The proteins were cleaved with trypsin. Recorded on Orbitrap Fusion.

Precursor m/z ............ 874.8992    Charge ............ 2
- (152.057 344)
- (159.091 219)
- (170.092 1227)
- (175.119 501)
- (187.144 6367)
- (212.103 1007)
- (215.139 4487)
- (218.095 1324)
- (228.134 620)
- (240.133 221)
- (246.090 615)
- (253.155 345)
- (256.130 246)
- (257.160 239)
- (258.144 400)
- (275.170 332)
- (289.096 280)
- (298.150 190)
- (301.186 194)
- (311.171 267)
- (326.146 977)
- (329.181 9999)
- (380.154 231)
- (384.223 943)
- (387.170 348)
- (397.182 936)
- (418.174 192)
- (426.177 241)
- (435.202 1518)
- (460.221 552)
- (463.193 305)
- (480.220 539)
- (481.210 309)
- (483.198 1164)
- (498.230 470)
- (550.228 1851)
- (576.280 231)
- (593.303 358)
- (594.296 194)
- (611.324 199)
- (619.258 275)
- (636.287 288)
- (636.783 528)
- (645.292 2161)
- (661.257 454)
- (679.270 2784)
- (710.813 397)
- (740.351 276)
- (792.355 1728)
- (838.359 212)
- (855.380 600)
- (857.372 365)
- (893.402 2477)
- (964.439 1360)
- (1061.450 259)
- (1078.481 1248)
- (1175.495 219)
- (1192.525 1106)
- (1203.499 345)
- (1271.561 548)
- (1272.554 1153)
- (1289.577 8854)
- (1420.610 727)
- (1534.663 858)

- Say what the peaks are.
  187.144 is a2 | 212.103 is internal-PN | 215.139 is b2 | 218.095 is internal-NM-CO | 228.134 is internal-IN | 246.090 is internal-NM | 257.160 is y2-H2O | 258.144 is y2-NH3 | 275.170 is y2 | 289.096 is internal-C[Carbamidomethyl]Q | 301.186 is a3 | 311.171 is b3-H2O | 326.146 is internal-PNN | 329.181 is b3 | 397.182 is internal-PNNA | 418.174 is y3-NH3 | 435.202 is y3 | 460.221 is b4 | 498.230 is internal-PNNAT | 550.228 is y4 | 636.287 is y11-H2O++ | 636.783 is y11-NH3++ | 645.292 is y11++ | 661.257 is y5-H2O | 679.270 is y5 | 710.813 is y12++ | 792.355 is y6 | 893.402 is y7 | 964.439 is y8 | 1061.450 is y9-NH3 | 1078.481 is y9 | 1175.495 is y10-NH3 | 1192.525 is y10 | 1271.561 is y11-H2O | 1272.554 is y11-NH3 | 1289.577 is y11 | 1420.610 is y12 | 1534.663 is y13

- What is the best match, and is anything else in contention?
  TINMPNNATIEDC[Carbamidomethyl]QK
Chance of being right: 0.99
Not ruled out: none close

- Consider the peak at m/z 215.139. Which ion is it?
  That's b2 at m/z 215.139, in other words the first 2 residues (TI), charge 1+.

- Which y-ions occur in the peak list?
  y2, y3, y4, y5, y6, y7, y8, y9, y10, y11, y12 and y13.

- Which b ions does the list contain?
  b2, b3 and b4.

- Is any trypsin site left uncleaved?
  No site was missed.